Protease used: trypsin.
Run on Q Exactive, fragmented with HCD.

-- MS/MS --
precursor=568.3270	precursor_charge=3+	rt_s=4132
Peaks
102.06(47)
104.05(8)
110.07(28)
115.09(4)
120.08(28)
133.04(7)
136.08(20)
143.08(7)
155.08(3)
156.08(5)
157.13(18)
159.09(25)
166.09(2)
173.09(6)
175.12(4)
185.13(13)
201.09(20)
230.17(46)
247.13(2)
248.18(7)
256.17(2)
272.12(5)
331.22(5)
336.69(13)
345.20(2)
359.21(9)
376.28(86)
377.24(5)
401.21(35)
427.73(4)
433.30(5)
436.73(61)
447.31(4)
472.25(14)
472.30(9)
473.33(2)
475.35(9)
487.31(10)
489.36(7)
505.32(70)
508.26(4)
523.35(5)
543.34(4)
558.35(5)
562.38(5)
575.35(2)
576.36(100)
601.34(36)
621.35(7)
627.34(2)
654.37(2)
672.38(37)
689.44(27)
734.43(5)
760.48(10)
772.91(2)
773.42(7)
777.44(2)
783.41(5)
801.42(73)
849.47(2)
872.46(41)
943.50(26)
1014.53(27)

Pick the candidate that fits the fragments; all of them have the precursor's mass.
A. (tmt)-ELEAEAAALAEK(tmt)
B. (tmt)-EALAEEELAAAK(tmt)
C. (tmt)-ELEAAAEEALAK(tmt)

A, which is (tmt)-ELEAEAAALAEK(tmt).

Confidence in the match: near certain
Fragment matches:
376.28,y1
505.32,y2
576.36,y3
689.44,y4
760.48,y5
359.21,b1
472.30,b2
601.34,b3
672.38,b4
801.42,b5
872.46,b6
943.50,b7
1014.53,b8
487.31,y2-H2O
558.35,y3-H2O
654.37,b4-H2O
783.41,b5-H2O
331.22,a1
773.42,a5
115.09,internal AA-CO
143.08,internal AA
157.13,internal AL-CO
173.09,internal EA-CO
185.13,internal AL
201.09,internal EA
256.17,internal AAL
272.12,internal AEA
102.06,imm. E
230.17,cleaved tag